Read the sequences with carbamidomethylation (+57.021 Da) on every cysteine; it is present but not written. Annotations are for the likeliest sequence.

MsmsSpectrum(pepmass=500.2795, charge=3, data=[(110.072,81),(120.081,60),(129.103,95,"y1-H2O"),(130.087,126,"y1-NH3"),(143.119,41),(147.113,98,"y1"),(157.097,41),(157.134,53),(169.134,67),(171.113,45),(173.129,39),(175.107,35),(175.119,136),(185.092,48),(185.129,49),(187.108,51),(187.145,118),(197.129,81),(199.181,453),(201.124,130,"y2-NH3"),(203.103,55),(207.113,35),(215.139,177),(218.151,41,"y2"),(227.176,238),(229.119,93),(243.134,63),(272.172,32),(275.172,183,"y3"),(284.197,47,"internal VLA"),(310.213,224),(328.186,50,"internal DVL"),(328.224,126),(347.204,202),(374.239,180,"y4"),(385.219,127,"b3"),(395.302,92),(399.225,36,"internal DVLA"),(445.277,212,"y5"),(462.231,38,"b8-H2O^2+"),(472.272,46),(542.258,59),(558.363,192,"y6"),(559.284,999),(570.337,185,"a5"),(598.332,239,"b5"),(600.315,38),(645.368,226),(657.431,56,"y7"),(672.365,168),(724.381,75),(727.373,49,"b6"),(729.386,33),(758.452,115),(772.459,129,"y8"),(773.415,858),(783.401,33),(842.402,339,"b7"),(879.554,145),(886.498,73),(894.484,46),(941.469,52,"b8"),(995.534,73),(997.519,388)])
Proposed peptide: RVENVEDVLAVGAK [high, 99%]
Mods: none | Theoretical neutral mass: 1497.8151 Da | Intensity explained: 30% | Cleavages seen: 10 of 13 | Source protein: Polyribonucleotide nucleotidyltransferase (pnp, A0ABY3YWZ8) | Location: 691-704 | Species: Streptomyces rimosus | Precursor neutral mass: 1497.817 Da | Order taken from the database: R1-E3, N4-V5

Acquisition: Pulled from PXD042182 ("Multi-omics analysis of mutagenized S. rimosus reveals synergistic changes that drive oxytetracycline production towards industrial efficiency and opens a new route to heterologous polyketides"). The biological material was derived from Streptomyces rimosus subsp. rimosus. Proteolysis was carried out with trypsin. Run on Q Exactive HF. Fragments with a clear isotope pattern were recalculated as singly charged ions.